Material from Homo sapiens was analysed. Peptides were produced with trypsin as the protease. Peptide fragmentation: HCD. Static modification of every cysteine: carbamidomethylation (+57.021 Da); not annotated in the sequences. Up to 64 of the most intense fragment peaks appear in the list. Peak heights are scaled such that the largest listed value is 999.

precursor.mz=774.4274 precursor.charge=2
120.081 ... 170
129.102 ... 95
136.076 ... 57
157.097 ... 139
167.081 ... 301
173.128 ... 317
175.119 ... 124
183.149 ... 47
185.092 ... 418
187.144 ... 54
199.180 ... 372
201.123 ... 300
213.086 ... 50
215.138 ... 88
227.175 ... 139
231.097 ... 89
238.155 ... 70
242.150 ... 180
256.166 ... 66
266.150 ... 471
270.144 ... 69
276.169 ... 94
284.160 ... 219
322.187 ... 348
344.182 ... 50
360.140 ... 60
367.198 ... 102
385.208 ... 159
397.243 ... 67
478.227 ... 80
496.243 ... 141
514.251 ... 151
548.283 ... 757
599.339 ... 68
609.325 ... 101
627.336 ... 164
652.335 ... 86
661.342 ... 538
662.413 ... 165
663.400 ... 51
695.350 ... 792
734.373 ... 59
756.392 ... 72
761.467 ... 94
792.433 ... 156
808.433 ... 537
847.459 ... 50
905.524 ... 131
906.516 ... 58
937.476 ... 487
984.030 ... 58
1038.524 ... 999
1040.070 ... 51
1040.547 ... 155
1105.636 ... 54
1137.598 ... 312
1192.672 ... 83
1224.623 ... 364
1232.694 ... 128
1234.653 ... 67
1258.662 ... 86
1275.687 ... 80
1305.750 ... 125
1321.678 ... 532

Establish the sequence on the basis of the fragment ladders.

The precursor has m/z 774.4274 and charge 2+, which gives a neutral mass of 1546.840 Da.

The y ions, taken from the C-terminus, build up from water plus a proton (19.018):
y1 175.119: +156.101 = R
y2 322.187: +147.068 = F
y4 548.283: +226.096 = possibly E + P
y5 695.350: +147.067 = F
y6 808.433: +113.083 = L/I
y7 937.476: +129.043 = E
y8 1038.524: +101.048 = T
y9 1137.598: +99.074 = V
y10 1224.623: +87.025 = S
y11 1321.678: +97.055 = P
From the last y ion to the whole peptide (MH+): 226.17 = maybe L/I + L/I

What the steps support is [226.17]PSVTELF[226.096]FR; they leave the rest open. I and L are not distinguished.

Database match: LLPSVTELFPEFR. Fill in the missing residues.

- LL: calculated 226.168, observed 226.17
- PE: calculated 226.095, observed 226.096
Total: 1546.840 Da calculated, 1546.840 Da from the precursor.

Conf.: secure
Marked peaks:
- immonium F, 120.081
- int(PS-CO), 157.097
- int(PS-H2O), 167.081
- int(VT-CO), 173.128
- y1, 175.119
- int(PS), 185.092
- a2, 199.180
- int(VT), 201.123
- int(TE-H2O), 213.086
- b2, 227.175
- int(TE), 231.097
- int(PSV-H2O), 266.150
- int(PSV), 284.160
- y2, 322.187
- int(TEL), 344.182
- int(PSVT), 385.208
- int(LPSV), 397.243
- int(PSVTE), 514.251
- y4, 548.283
- int(PSVTEL), 627.336
- y11-H2O(2+), 652.335
- y11(2+), 661.342
- y5, 695.350
- y6, 808.433
- y7, 937.476
- y8, 1038.524
- y9, 1137.598
- y10, 1224.623
- y11, 1321.678
Probably co-isolated: IQLSSLIAAFQVTR, 2+, precursor 773.95. Ions: b2 242.150, y2 276.169, y7 792.433, y8 905.524, y10 1105.636, y11 1192.672, y12 1305.750